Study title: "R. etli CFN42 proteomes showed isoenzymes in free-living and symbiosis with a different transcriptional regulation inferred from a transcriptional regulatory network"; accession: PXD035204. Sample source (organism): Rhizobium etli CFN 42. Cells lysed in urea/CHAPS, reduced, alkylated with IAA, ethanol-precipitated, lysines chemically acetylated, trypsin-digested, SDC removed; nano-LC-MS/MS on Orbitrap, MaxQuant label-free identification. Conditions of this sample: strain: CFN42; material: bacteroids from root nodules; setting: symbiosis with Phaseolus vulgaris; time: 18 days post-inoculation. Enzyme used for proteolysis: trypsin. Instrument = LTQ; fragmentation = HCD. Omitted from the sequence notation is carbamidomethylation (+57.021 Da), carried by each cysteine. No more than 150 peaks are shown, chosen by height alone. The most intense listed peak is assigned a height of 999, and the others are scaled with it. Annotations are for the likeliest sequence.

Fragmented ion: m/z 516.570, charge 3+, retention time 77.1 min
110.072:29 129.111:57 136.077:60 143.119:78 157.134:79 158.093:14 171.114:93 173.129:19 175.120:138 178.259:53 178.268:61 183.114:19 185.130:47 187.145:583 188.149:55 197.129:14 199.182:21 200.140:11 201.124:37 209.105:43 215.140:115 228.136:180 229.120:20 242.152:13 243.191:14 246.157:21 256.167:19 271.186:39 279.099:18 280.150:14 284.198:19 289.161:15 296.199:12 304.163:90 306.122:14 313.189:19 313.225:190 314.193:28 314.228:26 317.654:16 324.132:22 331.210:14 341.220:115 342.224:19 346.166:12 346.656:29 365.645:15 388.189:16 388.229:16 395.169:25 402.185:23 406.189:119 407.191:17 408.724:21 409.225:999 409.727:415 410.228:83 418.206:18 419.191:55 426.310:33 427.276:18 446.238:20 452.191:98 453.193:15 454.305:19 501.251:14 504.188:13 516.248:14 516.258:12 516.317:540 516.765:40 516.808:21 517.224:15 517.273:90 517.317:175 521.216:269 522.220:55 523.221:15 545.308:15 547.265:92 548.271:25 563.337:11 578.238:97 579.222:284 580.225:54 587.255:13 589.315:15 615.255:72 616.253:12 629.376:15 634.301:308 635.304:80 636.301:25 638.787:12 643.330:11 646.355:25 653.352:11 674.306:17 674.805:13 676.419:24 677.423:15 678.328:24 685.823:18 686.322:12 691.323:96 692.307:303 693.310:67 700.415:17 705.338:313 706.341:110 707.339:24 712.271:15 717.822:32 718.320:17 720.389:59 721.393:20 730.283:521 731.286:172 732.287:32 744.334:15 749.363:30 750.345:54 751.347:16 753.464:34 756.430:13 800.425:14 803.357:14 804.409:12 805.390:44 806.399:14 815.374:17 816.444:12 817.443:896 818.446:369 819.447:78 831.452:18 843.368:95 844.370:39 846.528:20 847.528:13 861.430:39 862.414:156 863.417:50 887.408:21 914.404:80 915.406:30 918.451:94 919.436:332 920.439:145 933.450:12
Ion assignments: 175.120 = y1 +R, 246.157 = y2 +A, 406.189 = y3 +C, 521.216 = y4 +D, 634.301 = y5 +I, 317.654 = y5++, 705.338 = y6 +A, 933.450 = y8 +DI, 209.105 = b2 +HA, 324.132 = b3 +D, 395.169 = b4 +A, 452.191 = b5 +G, 615.255 = b6 +Y, 730.283 = b7 +D, 365.645 = b7++, 843.368 = b8 +I, 914.404 = b9 +A, 158.093 = y1-NH3, 504.188 = y4-NH3, 306.122 = b3-H2O, 712.271 = b7-H2O, 815.374 = a8, 110.072 = H immonium, 136.077 = Y immonium, 407.191 = y3 13C, 453.193 = b5 13C, 522.220 = y4 13C, 523.221 = y4 13C2, 616.253 = b6 13C, 635.304 = y5 13C, 706.341 = y6 13C, 707.339 = y6 13C2, 731.286 = b7 13C, 732.287 = b7 13C2, 844.370 = b8 13C, 915.406 = b9 13C
Peptide: HADAGYDIAIDCAR (toss-up); else HADAGYDIALDCAR (toss-up)
The sequence fits with Ile and with Leu.
Neutral mass: 1546.688 Da